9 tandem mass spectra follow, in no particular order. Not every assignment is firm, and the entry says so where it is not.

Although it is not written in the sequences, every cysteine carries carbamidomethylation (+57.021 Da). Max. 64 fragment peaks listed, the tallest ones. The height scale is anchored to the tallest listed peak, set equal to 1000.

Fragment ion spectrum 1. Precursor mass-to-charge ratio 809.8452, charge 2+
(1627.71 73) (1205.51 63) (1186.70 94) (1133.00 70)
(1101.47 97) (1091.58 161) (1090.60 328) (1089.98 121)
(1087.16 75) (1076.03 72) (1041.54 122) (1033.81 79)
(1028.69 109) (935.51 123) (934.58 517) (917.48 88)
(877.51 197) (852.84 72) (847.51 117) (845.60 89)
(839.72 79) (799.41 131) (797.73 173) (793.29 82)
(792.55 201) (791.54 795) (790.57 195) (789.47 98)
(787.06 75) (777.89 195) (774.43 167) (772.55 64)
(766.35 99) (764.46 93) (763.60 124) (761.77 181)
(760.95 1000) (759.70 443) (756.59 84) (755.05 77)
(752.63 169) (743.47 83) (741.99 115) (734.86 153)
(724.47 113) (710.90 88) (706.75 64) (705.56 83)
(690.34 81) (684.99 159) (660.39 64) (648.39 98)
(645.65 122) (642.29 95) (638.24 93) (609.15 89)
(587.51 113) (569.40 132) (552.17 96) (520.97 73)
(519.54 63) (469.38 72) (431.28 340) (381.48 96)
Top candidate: TM(+15.99)S(+79.97)LGVGGN(+0.98)GETSGVR, 0.50; else T(+79.97)M(+15.99)SLGVGGN(+0.98)GETSGVR, 0.50
Too few site-determining ions to place the modification firmly.
Peak labels for the leading candidate: 760.95 [p-H3PO4++] | 934.58 [y(10)+] | 759.70 [y(15)++] | 431.28 [b(4)-H3PO4+] | 1090.60 [y(12)+] | 877.51 [y(9)+] | 1091.58 [y(12)+ 13C] | 799.41 [b(8)+] | 935.51 [y(10)+ 13C] | 587.51 [b(6)-H3PO4+] | 724.47 [b(7)-H2O+] | 648.39 [y(6)+] | 1186.70 [y(13)-NH3+] | 917.48 [y(10)-NH3+] | 705.56 [y(7)+] | 519.54 [y(5)+]

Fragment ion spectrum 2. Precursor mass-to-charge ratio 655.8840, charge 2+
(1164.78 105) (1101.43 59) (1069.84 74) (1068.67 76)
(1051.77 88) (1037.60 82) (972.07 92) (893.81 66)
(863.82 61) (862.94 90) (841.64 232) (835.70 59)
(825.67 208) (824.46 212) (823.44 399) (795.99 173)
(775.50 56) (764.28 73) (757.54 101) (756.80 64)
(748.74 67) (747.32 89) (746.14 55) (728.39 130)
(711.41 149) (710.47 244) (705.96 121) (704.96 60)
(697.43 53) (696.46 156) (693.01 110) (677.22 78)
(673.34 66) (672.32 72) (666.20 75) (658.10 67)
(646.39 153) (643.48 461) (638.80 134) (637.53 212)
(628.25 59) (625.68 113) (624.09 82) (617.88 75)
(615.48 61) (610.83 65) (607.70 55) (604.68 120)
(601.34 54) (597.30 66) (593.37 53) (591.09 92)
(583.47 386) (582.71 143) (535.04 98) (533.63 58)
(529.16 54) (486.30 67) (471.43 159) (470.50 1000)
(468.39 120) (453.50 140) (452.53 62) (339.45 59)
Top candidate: ELNEELLPILK, 0.90
Molecular formula: C60H103N13O19
Theoretical neutral mass: 1309.7493 Da
Peak labels: 470.50 [y(4)+] | 823.44 [b(7)-H2O+] | 583.47 [y(5)+] | 710.47 [b(6)-H2O+] | 841.64 [b(7)+] | 824.46 [b(7)-H2O+ 13C] | 471.43 [y(4)+ 13C] | 696.46 [y(6)+] | 453.50 [y(4)-NH3+] | 728.39 [b(6)+] | 468.39 [b(4)-H2O+] | 1164.78 [b(10)+] | 535.04 [y(9)++] | 1051.77 [b(9)+ or y(9)-NH3+] | 1068.67 [y(9)+] | 486.30 [b(4)+] | 597.30 [b(5)-H2O+] | 452.53 [y(4)-H2O+] | 615.48 [b(5)+] | 339.45 [b(3)-H2O+] | 697.43 [y(6)+ 13C]

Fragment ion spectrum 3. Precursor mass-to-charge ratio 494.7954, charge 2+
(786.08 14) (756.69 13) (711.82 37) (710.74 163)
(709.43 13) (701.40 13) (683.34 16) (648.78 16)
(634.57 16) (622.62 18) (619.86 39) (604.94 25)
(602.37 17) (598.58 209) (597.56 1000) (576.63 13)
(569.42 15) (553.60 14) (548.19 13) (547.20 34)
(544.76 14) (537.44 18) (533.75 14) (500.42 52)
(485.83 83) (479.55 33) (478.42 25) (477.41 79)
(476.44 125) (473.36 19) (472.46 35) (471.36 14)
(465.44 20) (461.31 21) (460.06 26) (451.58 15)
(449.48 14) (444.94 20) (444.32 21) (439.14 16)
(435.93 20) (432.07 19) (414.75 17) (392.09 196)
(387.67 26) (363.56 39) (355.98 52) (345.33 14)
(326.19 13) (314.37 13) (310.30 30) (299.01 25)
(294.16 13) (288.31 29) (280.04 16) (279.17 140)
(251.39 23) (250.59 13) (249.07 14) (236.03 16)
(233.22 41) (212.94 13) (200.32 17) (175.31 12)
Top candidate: YDIPIVIR, 0.65; else YN(+0.98)IPIVIR, 0.20
More than one sequence is compatible with the scan.
Peak labels for the leading candidate: 597.56 [y(5)+] | 598.58 [y(5)+ 13C] | 392.09 [b(3)+] | 710.74 [y(6)+] | 279.17 [b(2)+] | 485.83 [p-H2O++] | 500.42 [y(4)+] | 355.98 [y(6)++] | 711.82 [y(6)+ 13C] | 288.31 [y(2)+] | 461.31 [a(4)+]

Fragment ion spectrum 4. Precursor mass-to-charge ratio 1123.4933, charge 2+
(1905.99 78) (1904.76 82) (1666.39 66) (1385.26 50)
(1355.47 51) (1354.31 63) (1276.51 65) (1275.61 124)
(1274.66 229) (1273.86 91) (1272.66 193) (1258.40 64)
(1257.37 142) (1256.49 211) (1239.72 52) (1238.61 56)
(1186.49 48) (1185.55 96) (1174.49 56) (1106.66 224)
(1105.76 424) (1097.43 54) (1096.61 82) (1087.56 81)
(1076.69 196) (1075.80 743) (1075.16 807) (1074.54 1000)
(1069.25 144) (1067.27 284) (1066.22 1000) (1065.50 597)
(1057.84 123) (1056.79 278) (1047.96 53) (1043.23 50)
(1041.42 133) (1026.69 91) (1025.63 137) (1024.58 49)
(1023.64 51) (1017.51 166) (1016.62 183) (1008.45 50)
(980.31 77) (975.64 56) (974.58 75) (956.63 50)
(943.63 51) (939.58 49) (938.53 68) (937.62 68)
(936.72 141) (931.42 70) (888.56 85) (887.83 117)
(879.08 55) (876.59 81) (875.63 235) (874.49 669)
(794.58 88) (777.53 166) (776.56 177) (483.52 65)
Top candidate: LSSSPQCTLSGSS(+79.97)PPVGS(+79.97)LPK, 0.95
Molecular formula: C88H150N24O38P2S
Theoretical neutral mass: 2244.9739 Da
Organism: Arabidopsis thaliana
Peak labels: 1074.54 [p-H3PO4++] | 874.49 [y(8)+] | 875.63 [y(8)+ 13C] | 1274.66 [b(13)-H3PO4+] | 1272.66 [y(12)+] | 776.56 [y(8)-H3PO4+] | 936.72 [y(17)++] | 1041.42 [y(9)+] | 1275.61 [b(13)-H3PO4+ 13C] | 887.83 [y(16)++ or y(17)-H3PO4++] | 1185.55 [y(11)+] | 1273.86 [y(12)+ 13C] | 1904.76 [b(19)-H3PO4+] | 1087.56 [y(11)-H3PO4+] | 980.31 [y(18)++] | 974.58 [b(9)+] | 483.52 [y(5)-H3PO4+] | 1174.49 [y(12)-H3PO4+] | 975.64 [b(9)+ 13C] | 879.08 [y(16)-H2O++] | 943.63 [y(9)-H3PO4+] | 956.63 [b(9)-H2O+] | 1186.49 [y(11)+ 13C]

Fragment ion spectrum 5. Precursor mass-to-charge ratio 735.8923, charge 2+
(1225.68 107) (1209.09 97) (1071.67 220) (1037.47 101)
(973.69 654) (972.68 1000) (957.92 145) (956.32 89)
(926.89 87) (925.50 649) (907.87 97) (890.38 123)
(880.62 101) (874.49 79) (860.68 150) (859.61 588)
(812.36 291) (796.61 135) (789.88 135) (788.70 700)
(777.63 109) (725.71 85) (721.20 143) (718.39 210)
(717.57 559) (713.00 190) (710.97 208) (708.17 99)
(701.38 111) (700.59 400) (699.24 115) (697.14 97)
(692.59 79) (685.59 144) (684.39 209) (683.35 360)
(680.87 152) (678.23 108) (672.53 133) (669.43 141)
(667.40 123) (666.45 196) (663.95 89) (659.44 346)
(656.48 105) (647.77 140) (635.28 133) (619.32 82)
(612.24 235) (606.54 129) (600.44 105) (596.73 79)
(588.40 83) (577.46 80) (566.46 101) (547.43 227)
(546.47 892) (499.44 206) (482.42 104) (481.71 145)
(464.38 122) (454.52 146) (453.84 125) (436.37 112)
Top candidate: N(+0.98)GNLVLAELN(+0.98)GQVK, 0.70; else N(+0.98)GNLVLAELNGQ(+0.98)VK, 0.15; else NGN(+0.98)LVLAELN(+0.98)GQVK, 0.10
Too few site-determining ions to place the modification firmly.
Organism: Arabidopsis thaliana
Peak labels for the leading candidate: 972.68 [y(9)+] | 546.47 [y(5)+] | 788.70 [y(7)+] | 973.69 [y(9)+ 13C] | 925.50 [b(9)+] | 859.61 [y(8)+] | 683.35 [b(7)+] | 659.44 [y(6)+] | 812.36 [b(8)+] | 612.24 [b(6)+] | 547.43 [y(5)+ 13C] | 1071.67 [y(10)+] | 684.39 [b(7)+ 13C] | 499.44 [b(5)+] | 666.45 [b(7)-NH3+] | 860.68 [y(8)+ 13C] | 789.88 [y(7)+ 13C] | 1225.68 [b(12)+] | 482.42 [b(5)-NH3+]

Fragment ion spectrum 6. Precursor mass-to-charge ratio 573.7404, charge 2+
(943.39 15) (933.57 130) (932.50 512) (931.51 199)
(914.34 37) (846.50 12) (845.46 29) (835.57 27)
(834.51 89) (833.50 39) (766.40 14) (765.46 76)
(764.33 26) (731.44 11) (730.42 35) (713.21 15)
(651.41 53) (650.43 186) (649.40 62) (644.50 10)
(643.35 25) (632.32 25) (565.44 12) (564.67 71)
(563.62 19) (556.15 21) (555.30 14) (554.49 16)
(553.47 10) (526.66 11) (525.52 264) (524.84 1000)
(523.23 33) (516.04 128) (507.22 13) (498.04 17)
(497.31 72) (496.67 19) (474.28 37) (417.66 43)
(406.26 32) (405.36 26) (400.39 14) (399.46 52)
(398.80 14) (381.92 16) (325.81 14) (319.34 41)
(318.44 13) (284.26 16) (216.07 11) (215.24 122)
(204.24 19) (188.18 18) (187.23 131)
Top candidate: TLS(+79.97)DPFSN(+0.98)GK, 0.99
Molecular formula: C46H72N11O21P
Theoretical neutral mass: 1145.4642 Da
Organism: Arabidopsis thaliana
Peak labels: 524.84 [p-H3PO4++] | 932.50 [y(8)+] | 650.43 [y(6)+] | 187.23 [a(2)+ or y(2)-NH3+] | 933.57 [y(8)+ 13C] | 215.24 [b(2)+] | 834.51 [y(8)-H3PO4+] | 765.46 [y(7)+] | 497.31 [b(4)+] | 651.41 [y(6)+ 13C] | 399.46 [b(4)-H3PO4+] | 319.34 [y(3)+] | 914.34 [y(8)-H2O+] | 474.28 [y(9)-H3PO4++] | 730.42 [b(7)-H3PO4+] | 523.23 [y(9)++] | 406.26 [y(4)+] | 845.46 [b(8)-H3PO4+] | 835.57 [y(8)-H3PO4+ 13C] | 643.35 [b(6)-H3PO4+] | 632.32 [y(6)-H2O+] | 284.26 [b(3)-H3PO4+] | 400.39 [b(4)-H3PO4+ 13C] | 766.40 [y(7)+ 13C] | 846.50 [b(8)-H3PO4+ 13C] | 731.44 [b(7)-H3PO4+ 13C] | 644.50 [b(6)-H3PO4+ 13C]

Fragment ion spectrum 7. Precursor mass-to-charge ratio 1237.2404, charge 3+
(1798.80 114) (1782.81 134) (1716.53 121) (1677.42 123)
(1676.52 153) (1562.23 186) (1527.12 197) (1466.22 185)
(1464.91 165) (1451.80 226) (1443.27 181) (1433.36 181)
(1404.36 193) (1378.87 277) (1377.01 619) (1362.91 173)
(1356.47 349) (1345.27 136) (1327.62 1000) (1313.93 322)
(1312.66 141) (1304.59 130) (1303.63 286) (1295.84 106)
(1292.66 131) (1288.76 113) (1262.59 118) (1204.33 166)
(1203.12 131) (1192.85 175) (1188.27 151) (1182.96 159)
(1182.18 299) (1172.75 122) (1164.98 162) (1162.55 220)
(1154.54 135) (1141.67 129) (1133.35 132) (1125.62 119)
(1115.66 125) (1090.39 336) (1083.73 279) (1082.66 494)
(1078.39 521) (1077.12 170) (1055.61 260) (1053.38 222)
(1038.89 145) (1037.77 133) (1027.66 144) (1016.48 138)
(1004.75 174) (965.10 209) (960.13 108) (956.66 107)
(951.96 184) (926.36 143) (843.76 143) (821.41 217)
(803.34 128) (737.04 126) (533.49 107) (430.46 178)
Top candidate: no confident match

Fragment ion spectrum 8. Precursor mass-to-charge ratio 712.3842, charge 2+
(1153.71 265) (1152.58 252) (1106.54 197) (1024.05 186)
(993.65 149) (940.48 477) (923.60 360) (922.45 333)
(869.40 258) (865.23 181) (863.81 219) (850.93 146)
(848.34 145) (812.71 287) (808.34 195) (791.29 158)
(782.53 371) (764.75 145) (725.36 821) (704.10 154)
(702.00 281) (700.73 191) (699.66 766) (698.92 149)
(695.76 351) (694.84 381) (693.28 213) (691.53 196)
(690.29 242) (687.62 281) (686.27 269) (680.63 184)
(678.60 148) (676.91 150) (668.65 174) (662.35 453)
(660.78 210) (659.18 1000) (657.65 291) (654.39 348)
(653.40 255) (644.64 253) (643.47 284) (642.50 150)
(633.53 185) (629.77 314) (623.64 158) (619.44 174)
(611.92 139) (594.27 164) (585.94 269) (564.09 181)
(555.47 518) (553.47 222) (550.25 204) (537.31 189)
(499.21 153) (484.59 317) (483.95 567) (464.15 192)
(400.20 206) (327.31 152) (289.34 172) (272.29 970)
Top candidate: N(+0.98)GQVVLLGSAPDPR, 0.95
Molecular formula: C61H102N18O21
Theoretical neutral mass: 1422.7467 Da
Organism: Arabidopsis thaliana
Peak labels: 272.29 [y(2)+] | 725.36 [b(7)+] | 699.66 [y(7)+] | 555.47 [y(5)+] | 940.48 [b(10)+] | 782.53 [b(8)+] | 484.59 [y(4)+] | 812.71 [y(8)+] | 869.40 [b(9)+] | 1152.58 [b(12)+] | 400.20 [b(4)+] | 700.73 [y(7)+ 13C] | 537.31 [y(5)-H2O+] | 594.27 [b(6)-H2O+] | 499.21 [b(5)+] | 642.50 [y(6)+]

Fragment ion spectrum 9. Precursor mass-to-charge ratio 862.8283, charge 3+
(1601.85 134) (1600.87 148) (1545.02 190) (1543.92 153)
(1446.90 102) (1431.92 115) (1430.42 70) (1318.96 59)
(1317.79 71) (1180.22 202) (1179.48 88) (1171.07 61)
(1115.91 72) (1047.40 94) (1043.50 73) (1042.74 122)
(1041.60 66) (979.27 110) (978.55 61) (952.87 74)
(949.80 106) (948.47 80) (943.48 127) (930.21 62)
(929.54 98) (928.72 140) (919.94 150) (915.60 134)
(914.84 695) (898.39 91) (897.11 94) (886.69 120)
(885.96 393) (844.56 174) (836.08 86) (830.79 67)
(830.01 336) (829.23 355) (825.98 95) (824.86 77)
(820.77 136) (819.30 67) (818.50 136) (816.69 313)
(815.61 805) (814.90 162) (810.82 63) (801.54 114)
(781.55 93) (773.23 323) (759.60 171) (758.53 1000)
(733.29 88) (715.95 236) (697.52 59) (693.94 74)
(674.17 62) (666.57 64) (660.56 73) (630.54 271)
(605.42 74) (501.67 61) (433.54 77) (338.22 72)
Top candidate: unassigned

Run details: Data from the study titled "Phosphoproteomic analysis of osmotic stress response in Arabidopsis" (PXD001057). The sample is from Arabidopsis thaliana. Instrument: LTQ Orbitrap. Fragment masses are of low resolution, good to about 0.5 m/z.